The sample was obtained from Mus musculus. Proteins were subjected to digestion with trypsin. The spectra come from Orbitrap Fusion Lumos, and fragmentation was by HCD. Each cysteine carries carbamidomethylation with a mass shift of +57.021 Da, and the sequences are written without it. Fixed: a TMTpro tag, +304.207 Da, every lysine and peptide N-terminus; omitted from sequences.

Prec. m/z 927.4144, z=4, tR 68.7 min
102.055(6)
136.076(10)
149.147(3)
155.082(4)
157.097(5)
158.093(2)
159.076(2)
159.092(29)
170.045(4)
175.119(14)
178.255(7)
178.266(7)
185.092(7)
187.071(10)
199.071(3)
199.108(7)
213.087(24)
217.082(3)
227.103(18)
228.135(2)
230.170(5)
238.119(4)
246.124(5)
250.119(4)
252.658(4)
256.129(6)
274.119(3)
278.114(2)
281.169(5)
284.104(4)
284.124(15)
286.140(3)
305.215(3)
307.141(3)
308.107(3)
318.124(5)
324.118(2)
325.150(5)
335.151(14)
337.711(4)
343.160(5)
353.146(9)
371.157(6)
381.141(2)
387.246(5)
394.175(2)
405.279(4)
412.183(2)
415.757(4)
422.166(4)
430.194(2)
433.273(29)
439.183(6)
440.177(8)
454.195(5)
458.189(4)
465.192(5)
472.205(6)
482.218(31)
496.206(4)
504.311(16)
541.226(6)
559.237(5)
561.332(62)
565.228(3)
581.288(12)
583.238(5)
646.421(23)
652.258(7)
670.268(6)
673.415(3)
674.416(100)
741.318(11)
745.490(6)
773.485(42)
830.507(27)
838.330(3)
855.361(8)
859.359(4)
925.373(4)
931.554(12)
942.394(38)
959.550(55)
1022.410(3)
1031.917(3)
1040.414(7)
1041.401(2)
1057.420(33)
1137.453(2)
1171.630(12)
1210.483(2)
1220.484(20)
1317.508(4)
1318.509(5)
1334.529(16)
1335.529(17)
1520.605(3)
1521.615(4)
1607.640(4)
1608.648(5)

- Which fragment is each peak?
  E immonium 102.06
Y immonium 136.08
internal PG 155.08
internal VG 157.10
y1-NH3 158.09
internal GT 159.08
W immonium 159.09
y1 175.12
internal SP 185.09
internal GE 187.07
internal SE-H2O 199.07
internal EP-CO 199.11
internal PD 213.09
internal SE 217.08
internal EP 227.10
internal PGT-H2O 238.12
internal SW-CO 246.12
internal NY-CO 250.12
internal PGT 256.13
internal SW 274.12
internal NY 278.11
internal GEP 284.12
internal VGE 286.14
whole tag 305.22
internal FC 308.11
y2-NH3 318.12
y2 335.15
internal SPGT 343.16
internal PEGS 371.16
a1 405.28
b1 433.27
internal EPDP 439.18
internal PEGSS 458.19
y3-NH3 465.19
internal PGTSE 472.21
y3 482.22
internal PDPEG 496.21
b2 504.31
internal PGTSES 559.24
b3 561.33
y4 581.29
internal PDPEGS 583.24
a4 646.42
b4 674.42
y5 741.32
a5 745.49
b5 773.49
b6 830.51
y6-NH3 838.33
y6 855.36
y7-NH3 925.37
a7 931.55
y7 942.39
b7 959.55
y8 1057.42
b9 1171.63
y9 1220.48
y10-NH3 1317.51
y10-NH3 13C 1318.51
y10 1334.53
y10 13C 1335.53
y11 1520.61
y11 13C 1521.62
y12 1607.64
y12 13C 1608.65

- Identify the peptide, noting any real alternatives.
  QAGLVGEPDPEGSSPGTSESWNYDSNCVFCR
Reliability: 0.99

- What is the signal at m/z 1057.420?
  m/z 1057.420 = y8; the last 8 residues (DSNCVFCR), charge 1+.